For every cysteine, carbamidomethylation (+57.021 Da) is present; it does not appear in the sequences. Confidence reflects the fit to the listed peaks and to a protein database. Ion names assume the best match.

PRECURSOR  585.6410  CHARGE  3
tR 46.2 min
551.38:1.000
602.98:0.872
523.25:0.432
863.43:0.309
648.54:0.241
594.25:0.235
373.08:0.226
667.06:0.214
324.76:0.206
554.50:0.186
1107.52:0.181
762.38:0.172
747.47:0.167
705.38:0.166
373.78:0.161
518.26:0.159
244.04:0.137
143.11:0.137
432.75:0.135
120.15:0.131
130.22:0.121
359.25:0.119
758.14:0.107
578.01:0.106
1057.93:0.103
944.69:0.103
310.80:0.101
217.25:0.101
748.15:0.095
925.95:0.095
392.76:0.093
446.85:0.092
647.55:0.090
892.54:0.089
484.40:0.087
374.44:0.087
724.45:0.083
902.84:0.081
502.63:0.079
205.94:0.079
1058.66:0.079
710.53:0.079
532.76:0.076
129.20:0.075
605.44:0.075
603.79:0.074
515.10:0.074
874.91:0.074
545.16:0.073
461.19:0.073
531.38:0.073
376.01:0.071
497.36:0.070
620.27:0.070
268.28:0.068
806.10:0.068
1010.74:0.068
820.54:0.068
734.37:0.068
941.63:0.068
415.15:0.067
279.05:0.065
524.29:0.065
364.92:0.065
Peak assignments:
m/z 551.38: b5
m/z 602.98: y11++
m/z 863.43: y8
m/z 648.54: b6
m/z 554.50: y10++
m/z 1107.52: y10
m/z 762.38: y7
m/z 747.47: y14-H2O++
m/z 705.38: b13++
m/z 518.26: y5
m/z 244.04: b2
m/z 120.15: F immonium
m/z 446.85: b8++
m/z 892.54: b8
Proposed peptide: SRPPLPPFTDETAAQK
Certainty: almost certain, 99%
Modified residues: none
Cleavages seen: 7 of 15
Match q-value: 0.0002
Neutral mass: 1753.901 Da

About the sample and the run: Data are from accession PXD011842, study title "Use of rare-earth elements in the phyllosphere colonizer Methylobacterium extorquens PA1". The sample under study is from Methylorubrum extorquens PA1. Conditions of this sample: strain: PA1; material: bacterial cells. Digestion was done with trypsin. Peptides were fragmented with HCD and the spectra were recorded on Orbitrap Fusion. The fragment scans are low resolution (about ±0.5 m/z).